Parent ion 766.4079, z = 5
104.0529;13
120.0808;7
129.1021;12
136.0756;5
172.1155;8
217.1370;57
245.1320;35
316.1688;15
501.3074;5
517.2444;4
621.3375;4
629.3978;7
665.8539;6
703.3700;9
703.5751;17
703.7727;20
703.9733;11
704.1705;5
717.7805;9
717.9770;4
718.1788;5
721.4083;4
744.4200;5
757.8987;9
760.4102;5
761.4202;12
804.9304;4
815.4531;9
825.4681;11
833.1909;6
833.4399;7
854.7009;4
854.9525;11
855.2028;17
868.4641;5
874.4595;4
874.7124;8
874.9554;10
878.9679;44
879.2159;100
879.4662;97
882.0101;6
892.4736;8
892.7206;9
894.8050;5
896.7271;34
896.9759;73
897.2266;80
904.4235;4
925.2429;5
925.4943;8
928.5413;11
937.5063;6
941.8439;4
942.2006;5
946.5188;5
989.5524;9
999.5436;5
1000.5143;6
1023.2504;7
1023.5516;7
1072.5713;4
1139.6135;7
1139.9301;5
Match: MLAPSNFASVKEFEDALSQLKTVMGRIPTPHTGVR
Confidence: 0.90
Chemical formula: C169H275N47O50S2; Calculated monoisotopic mass: 3826.9862 Da; Precursor error: +4.4 ppm; Matched intensity: 26%; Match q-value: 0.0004; Protein match: Uncharacterized protein (Amuc_1731, B2UMJ3); Residues: 437-471; Precursor neutral mass: 3827.003 Da; Order taken from the database: M1-L2, P4-A8, S9-V10, E12-D15, A16-L17, S18-Q19, T22-R35
Peaks accounted for: 217.1370: a2, 245.1320: b2, 703.7727: y32⁵⁺ 13C2, 703.5751: y32⁵⁺ 13C, 316.1688: b3, 104.0529: immonium M, 761.4202: y14²⁺, 703.9733: y32⁵⁺ 13C3, 825.4681: y15²⁺, 989.5524: y18²⁺, 703.3700: y32⁵⁺, 120.0808: immonium F, 937.5063: y25³⁺, 882.0101: y16²⁺, 999.5436: y27³⁺, 894.8050: y24³⁺, 721.4083: y20³⁺

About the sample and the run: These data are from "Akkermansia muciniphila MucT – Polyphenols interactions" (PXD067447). The sample material stems from Akkermansia muciniphila ATCC BAA-835. Proteolytic enzyme: trypsin. MS/MS on Orbitrap Exploris 480, fragmentation by HCD.